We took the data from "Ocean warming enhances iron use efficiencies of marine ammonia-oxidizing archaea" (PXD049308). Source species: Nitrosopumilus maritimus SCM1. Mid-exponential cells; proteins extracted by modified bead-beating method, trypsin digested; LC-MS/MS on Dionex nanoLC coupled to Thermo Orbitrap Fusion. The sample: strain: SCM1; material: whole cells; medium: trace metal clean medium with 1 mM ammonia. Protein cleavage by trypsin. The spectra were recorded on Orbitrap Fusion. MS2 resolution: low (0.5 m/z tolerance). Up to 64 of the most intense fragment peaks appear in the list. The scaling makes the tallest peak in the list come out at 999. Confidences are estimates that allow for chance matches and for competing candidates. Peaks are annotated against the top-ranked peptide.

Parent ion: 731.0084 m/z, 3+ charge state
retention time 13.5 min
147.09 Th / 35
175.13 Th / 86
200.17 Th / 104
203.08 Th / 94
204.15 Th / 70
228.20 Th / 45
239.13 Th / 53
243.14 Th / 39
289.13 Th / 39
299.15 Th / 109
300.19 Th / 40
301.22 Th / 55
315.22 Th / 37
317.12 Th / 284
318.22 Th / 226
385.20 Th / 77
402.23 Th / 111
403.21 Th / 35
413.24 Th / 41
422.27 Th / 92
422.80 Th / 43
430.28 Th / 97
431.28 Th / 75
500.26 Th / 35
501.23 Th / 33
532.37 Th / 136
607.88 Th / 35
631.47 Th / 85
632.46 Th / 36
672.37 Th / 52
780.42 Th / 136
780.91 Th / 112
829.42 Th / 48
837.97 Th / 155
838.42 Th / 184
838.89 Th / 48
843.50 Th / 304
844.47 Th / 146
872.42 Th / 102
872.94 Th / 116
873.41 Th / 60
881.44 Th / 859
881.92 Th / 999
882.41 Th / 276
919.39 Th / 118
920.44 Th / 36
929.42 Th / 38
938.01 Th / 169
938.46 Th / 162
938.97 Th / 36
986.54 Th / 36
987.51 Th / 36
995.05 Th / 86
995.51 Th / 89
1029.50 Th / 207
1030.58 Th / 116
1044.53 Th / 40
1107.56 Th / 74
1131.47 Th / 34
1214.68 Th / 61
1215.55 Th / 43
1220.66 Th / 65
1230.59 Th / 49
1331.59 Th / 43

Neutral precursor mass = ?
2190.003 Da = 3 × (m/z − 1.00728).

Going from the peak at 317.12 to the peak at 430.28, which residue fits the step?
For a gap of 113.16, the match is leucine or isoleucine (L/I), with residue mass 113.08.

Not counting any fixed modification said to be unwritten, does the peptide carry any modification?
The answer is no.

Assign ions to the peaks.
147.09 is y1, 318.22 is y3, 532.37 is y5, 631.47 is y6, 843.50 is y8, 422.27 is y8(2+), 1214.68 is y12, 607.88 is y12(2+), 672.37 is y13(2+), 780.42 is y15(2+), 837.97 is y16(2+), 203.08 is b2, 317.12 is b3, 430.28 is b4, 301.22 is y3-NH3, 299.15 is b3-H2O, 500.26 is b5-NH3, 1331.59 is b13-NH3, 175.13 is a2, 289.13 is a3, 402.23 is a4, 1029.50 is y10 or y20-H2O(2+), 632.46 is y6 13C, 844.47 is y8 13C, 1215.55 is y12 13C

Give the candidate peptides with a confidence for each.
{"DSNISDTDEGKGEPDVTINGK": "99%"}